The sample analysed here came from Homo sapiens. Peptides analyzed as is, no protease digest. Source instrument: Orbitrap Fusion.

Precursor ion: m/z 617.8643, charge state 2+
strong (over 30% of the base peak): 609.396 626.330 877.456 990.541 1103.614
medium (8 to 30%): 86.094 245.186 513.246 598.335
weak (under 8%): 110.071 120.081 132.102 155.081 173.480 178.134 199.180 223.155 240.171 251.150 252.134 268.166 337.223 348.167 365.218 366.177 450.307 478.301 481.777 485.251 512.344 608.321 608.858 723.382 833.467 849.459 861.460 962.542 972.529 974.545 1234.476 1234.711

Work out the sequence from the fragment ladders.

The precursor sits at m/z 617.8643 with charge 2+, so the neutral mass is 1233.714 Da.

y series (read from the C-terminus; start 19.018, water plus a proton):
y1 132.102: +113.084 = L/I
y2 245.186: +113.084 = L/I
y 512.344: +267.158 = an open gap
y 609.396: +97.052 = P
What is left from the last y ion to MH+: 625.33 = an open gap

b ladder, starting at 1.007 for a proton, read from the N-terminus:
b2 251.150: +250.143 = maybe H + L/I; order not shown
b3 366.177: +115.027 = D
b4 513.246: +147.069 = F
b5 626.330: +113.084 = L/I
b6 723.382: +97.052 = P
b8 877.456: +154.074 = maybe G + P; order not shown
b9 990.541: +113.085 = L/I
Taking water and the last b ion from MH+ leaves 226.17 = maybe L/I + L/I

From these steps alone: <250.143>DFLP<154.074>LLL. Any L could be I.

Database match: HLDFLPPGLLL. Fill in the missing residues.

250.143 = HL (calculated 250.143)
154.074 = PG (calculated 154.074)
Its calculated mass is 1233.712 Da, and the precursor gives 1233.714.

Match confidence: 99%
Annotation: 990.541 b9 | 626.330 b5 | 877.456 b8 | 609.396 y6 | 245.186 y2 | 513.246 b4 | 86.094 L/I immonium | 598.335 a5 | 723.382 b6 | 1234.711 p | 251.150 b2 | 110.071 H immonium | 962.542 a9 | 252.134 internal PPG | 348.167 b3-H2O | 366.177 b3 | 223.155 a2 | 478.301 internal PPGLL | 365.218 internal LPPG | 608.858 p-H2O^2 | 485.251 a4 | 512.344 y5 | 268.166 internal PGL | 132.102 y1 | 155.081 internal PG | 849.459 a8 | 120.081 F immonium | 972.529 b9-H2O | 608.321 b5-H2O